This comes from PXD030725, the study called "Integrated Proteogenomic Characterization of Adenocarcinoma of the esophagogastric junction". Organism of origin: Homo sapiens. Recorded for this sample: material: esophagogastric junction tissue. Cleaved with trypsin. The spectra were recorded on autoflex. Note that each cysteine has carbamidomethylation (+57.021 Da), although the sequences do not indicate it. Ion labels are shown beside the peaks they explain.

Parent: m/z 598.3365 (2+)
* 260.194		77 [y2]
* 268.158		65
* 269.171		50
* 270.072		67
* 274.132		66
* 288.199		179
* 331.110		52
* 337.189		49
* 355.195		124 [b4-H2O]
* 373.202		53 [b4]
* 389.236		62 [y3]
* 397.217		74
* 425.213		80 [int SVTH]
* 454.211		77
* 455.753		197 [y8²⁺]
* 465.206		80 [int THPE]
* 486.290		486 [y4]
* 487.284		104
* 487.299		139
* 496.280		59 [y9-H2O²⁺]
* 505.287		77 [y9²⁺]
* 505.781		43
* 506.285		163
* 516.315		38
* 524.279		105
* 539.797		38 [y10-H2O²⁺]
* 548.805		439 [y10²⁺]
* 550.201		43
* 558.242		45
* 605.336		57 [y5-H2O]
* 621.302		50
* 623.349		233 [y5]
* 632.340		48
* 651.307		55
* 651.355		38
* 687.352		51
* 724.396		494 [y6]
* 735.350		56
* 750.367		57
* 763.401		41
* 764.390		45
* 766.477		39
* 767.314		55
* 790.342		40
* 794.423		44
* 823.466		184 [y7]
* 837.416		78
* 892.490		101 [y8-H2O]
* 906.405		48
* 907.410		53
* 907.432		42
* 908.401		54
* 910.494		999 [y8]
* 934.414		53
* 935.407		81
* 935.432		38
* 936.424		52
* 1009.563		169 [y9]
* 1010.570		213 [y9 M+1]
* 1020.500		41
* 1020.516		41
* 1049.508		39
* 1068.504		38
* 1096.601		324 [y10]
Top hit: VSVSVTHPELK
Estimated confidence: confident
Modifications: none | Chemical formula: C53H90N14O17 | Precursor mass error: -2.0 ppm | Intensity explained: 63% | Backbone bonds with an ion: 9 of 10 | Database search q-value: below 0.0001 | Protein: Endoplasmic reticulum aminopeptidase 1 (ERAP1, Q9NZ08) | Organism: Homo sapiens | Termini: one end was not made by the enzyme | Stretches of unproven order: L10-K11